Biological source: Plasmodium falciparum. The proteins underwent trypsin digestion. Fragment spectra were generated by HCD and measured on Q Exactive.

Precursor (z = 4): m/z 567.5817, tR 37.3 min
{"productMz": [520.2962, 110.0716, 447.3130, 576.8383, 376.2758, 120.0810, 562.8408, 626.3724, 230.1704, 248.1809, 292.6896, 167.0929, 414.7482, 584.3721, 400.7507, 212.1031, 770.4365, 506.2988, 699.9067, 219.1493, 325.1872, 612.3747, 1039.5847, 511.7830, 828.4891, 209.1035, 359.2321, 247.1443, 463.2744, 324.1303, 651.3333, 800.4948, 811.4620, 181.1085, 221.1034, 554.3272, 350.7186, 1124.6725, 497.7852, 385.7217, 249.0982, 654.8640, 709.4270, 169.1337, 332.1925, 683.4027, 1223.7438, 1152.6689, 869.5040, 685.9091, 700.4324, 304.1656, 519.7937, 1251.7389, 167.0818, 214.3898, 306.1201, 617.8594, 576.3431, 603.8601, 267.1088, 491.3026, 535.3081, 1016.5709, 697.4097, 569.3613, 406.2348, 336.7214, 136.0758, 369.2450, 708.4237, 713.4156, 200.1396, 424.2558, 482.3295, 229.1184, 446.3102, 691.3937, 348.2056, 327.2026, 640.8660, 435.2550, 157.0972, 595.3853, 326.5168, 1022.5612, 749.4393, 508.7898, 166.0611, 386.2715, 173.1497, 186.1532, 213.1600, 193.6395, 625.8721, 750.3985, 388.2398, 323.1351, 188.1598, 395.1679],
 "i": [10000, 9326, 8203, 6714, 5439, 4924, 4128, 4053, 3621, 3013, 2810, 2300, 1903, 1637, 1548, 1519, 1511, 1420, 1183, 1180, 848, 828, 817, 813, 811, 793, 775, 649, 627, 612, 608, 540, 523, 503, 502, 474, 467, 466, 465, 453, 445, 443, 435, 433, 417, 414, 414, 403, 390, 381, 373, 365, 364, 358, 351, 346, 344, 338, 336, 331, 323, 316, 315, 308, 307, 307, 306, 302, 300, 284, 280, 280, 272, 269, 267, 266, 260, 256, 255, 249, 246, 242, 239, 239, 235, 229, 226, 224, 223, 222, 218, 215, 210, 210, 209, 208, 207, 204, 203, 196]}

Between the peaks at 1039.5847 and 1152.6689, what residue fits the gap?
Spacing 113.0842 -> leucine or isoleucine (L/I), residue mass 113.0841.

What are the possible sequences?
[+229.1629]-RLSNQPNLVFVGEHAK[+229.1629] (prob. 99%)

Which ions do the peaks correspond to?
mz,ion
110.0716,H immonium
120.0810,F immonium
157.0972,VG internal
181.1085,HA-CO internal
193.6395,b1^2
209.1035,HA internal
212.1031,PN internal
213.1600,LV internal
219.1493,VF-CO internal
230.1704,whole tag
247.1443,VF internal
249.0982,EH-H2O internal
267.1088,EH internal
292.6896,y3^2
304.1656,FVG internal
306.1201,GEH-H2O internal
324.1303,GEH internal
325.1872,PNL internal
327.2026,NLV internal
348.2056,y4-H2O^2
350.7186,b4^2
376.2758,y1
385.7217,y5^2
386.2715,b1
395.1679,GEHA internal
406.2348,b5-NH3^2
414.7482,b5^2
424.2558,PNLV internal
435.2550,y6^2
447.3130,y2
463.2744,b6^2
482.3295,b2-NH3
508.7898,y7^2
511.7830,b7-NH3^2
520.2962,b7^2
569.3613,b3-NH3
576.8383,b8^2
584.3721,y3
617.8594,b9-NH3^2
626.3724,b9^2
683.4027,b4-NH3
691.3937,b10-NH3^2
699.9067,b10^2
700.4324,b4
713.4156,y4
749.4393,b11^2
770.4365,y5
800.4948,a5
811.4620,b5-NH3
828.4891,b5
869.5040,y6
1016.5709,y7
1022.5612,b7-NH3
1039.5847,b7
1124.6725,a8
1152.6689,b8
1223.7438,a9
1251.7389,b9

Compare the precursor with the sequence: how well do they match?
The error is +1.1 ppm relative to the theoretical m/z of 567.5811.

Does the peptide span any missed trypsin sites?
Yes, 1: after R1.

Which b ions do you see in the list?
b1, b4, b5, b6, b7, b8, b9, b10 and b11.